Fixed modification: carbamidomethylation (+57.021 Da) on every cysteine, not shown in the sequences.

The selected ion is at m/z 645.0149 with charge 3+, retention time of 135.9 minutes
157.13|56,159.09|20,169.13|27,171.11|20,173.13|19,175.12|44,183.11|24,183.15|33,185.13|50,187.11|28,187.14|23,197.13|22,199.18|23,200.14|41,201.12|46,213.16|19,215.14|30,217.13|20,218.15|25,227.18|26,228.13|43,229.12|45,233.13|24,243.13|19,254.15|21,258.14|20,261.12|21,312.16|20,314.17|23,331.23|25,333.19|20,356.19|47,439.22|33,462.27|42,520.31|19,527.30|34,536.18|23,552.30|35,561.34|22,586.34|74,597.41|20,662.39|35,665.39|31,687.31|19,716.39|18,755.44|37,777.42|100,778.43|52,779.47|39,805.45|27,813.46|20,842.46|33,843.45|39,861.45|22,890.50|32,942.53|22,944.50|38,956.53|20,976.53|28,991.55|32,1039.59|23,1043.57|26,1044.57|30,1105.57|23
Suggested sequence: LNQIGTVSETLDTVMLAK, near certain, 99%
Calculated monoisotopic mass: 1932.0238 Da
Precursor mass error: -0.5 ppm
Cleavages seen: 10 of 17
Protein: Enolase (eno, O66778)
Identified fragments: {"777.42": "y7+", "356.19": "b3+", "201.12": "y2-NH3+", "228.13": "b2+", "462.27": "y4+", "200.14": "a2+", "662.39": "y6+", "890.50": "y8+", "991.55": "y9+", "218.15": "y2+", "331.23": "y3+", "561.34": "y5+", "258.14": "internal-GTV"}
Probably mixed in: M(+15.99)ECVLENPYILIYEK (3+, m/z 643.98): y3+ 439.22, b4+ 536.18, y4+ 552.30, y5+ 665.39

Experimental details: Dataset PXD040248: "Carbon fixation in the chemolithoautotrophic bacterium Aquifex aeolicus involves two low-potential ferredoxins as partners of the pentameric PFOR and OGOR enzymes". Taxon: Aquifex aeolicus. Recorded for this sample: strain: VF5; material: cells; medium: SME mineral medium with thiosulfate under H2/CO2; time: late exponential phase; extract: total protein extract (5% SDS), S-Trap digestion. Proteins were cut into peptides with trypsin. Spectra from Q Exactive, fragmentation method HCD.